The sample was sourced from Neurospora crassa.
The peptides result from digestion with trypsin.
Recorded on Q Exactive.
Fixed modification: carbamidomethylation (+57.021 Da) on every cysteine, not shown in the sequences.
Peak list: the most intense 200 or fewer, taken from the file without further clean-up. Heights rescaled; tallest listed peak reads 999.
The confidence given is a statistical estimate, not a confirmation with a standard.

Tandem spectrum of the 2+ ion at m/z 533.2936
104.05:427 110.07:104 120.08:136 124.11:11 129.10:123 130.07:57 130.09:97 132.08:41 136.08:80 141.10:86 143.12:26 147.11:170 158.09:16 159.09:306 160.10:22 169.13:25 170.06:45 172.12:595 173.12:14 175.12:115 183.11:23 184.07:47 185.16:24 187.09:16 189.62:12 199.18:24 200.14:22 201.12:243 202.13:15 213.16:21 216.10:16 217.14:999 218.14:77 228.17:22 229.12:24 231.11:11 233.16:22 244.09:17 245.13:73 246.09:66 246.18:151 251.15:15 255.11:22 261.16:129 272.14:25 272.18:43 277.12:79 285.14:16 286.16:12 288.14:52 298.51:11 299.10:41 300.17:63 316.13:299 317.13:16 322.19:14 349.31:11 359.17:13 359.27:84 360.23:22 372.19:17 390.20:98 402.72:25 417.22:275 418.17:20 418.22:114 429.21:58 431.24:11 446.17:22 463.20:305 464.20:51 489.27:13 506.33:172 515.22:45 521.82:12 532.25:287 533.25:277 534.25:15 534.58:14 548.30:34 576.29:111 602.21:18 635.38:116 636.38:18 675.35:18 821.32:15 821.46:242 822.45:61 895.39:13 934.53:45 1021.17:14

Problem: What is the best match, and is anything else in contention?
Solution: MLWEFLVK, probability 0.99

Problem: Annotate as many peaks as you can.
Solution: a2 = 217.14, immonium M = 104.05, immonium W = 159.09, int WEF = 463.20, int WE = 316.13, y6 = 821.46, y4 = 506.33, y1 = 147.11, y2 = 246.18, immonium F = 120.08, int FL = 261.16, y1-H2O = 129.10, y5 = 635.38, int LWEF = 576.29, int EFL = 390.20, y1-NH3 = 130.09, y3 = 359.27, int EF = 277.12, a2 iso1 = 218.14, b2 = 245.13, int LW = 300.17, int LWE = 429.21, int WE-CO = 288.14, int WEF iso1 = 464.20, int LW-CO = 272.18, y6-NH3 2+ = 402.72, int LV-CO = 185.16, int FL-CO = 233.16, immonium W iso1 = 160.10, y2-H2O = 228.17, int LV = 213.16, y5 iso1 = 636.38, int EFL-H2O = 372.19, int WE iso1 = 317.13, int EFLV = 489.27

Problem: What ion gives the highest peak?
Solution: That peak, m/z 217.14, is a2: the first 2 residues (ML), charge 1+, minus CO.